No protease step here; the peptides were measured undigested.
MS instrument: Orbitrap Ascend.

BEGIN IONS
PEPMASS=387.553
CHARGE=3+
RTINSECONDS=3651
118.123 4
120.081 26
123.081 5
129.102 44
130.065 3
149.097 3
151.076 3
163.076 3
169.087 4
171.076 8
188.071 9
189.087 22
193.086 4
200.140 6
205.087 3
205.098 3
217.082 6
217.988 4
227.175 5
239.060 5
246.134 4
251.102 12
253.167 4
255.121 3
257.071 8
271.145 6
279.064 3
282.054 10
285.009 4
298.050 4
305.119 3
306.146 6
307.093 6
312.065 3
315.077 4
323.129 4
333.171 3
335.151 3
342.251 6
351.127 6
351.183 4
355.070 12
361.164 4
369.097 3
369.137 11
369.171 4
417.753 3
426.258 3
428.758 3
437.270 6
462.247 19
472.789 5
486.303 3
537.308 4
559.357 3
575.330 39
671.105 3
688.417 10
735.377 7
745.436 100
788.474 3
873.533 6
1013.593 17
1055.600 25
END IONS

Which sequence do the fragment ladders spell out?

The precursor is at m/z 387.553, its charge is 3+, and its neutral mass is 1159.637 Da.

y series, C-terminal residue first, counted from water plus a proton (19.018):
y1 205.098: +186.080 = W
y2 306.146: +101.048 = T
y3 462.247: +156.101 = R
y4 575.330: +113.083 = L/I
y5 688.417: +113.087 = L/I
y6 745.436: +57.019 = G
y7 873.533: +128.097 = K
Beyond the last y ion, up to the whole peptide (MH+): 287.11 = perhaps T + W (order unknown)

From these steps alone: [gap 287.11]KGLLRTW. L = Leu or Ile.

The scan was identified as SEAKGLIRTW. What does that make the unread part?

SEA weighs 287.112, for the gap of 287.11.
Peptide mass: 1159.635 Da (calculated).

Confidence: 99%
Peak assignments:
| m/z | ion |
|---|---|
| 205.098 | y1 |
| 306.146 | y2 |
| 462.247 | y3 |
| 575.330 | y4 |
| 688.417 | y5 |
| 745.436 | y6 |
| 873.533 | y7 |
| 437.270 | y7²⁺ |
| 472.789 | y8²⁺ |
| 537.308 | y9²⁺ |
| 217.082 | b2 |
| 428.758 | y7-NH3²⁺ |
| 1055.600 | y9-H2O |
| 189.087 | a2 |
| 200.140 | internal AK |
| 227.175 | internal LI |